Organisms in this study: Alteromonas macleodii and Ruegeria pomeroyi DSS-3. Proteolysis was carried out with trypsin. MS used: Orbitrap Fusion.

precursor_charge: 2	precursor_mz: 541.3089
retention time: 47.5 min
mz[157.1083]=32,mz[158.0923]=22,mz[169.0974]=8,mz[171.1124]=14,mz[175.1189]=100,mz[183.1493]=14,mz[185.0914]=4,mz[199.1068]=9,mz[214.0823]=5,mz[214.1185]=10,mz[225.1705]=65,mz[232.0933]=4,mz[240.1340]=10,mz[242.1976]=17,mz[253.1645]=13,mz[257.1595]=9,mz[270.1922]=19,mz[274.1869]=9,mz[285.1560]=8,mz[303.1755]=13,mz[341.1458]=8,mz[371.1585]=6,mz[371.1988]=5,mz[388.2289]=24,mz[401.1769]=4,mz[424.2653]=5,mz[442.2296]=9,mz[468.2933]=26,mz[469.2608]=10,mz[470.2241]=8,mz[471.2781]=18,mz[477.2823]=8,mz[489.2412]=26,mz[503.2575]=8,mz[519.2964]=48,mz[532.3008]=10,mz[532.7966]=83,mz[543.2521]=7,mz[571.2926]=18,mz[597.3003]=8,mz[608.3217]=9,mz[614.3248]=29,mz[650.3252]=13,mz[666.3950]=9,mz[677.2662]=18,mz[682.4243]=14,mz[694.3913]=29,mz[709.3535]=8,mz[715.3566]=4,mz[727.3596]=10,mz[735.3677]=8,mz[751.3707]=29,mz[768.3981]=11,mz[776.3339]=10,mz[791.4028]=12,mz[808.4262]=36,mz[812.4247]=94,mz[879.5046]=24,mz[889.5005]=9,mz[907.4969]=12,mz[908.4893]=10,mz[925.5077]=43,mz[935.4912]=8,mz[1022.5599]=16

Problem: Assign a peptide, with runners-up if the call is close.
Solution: RLPTPENVR
Probability correct: 99%
Not ruled out: none in contention

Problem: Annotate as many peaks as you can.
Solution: 157.11 (y1-H2O) | 158.09 (y1-NH3) | 171.11 (int PT-CO) | 175.12 (y1) | 199.11 (int PT) | 214.12 (int NV) | 242.20 (a2) | 253.16 (b2-NH3) | 257.16 (y2-NH3) | 270.19 (b2) | 274.19 (y2) | 341.15 (int PEN) | 371.20 (y3-NH3) | 388.23 (y3) | 468.29 (b4) | 532.30 (precursor-H2O²⁺) | 532.80 (precursor-NH3²⁺) | 597.30 (y5-NH3) | 614.32 (y5) | 666.40 (a6) | 694.39 (b6) | 791.40 (b7-NH3) | 808.43 (b7) | 812.42 (y7) | 879.50 (a8) | 907.50 (b8) | 908.49 (y8-NH3) | 925.51 (y8)

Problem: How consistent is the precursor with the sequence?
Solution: Calculated m/z 541.3093 implies an error of -0.7 ppm.

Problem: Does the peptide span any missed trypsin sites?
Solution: 1 altogether: after R1.

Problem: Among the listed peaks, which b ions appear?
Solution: b2, b4, b6, b7 and b8.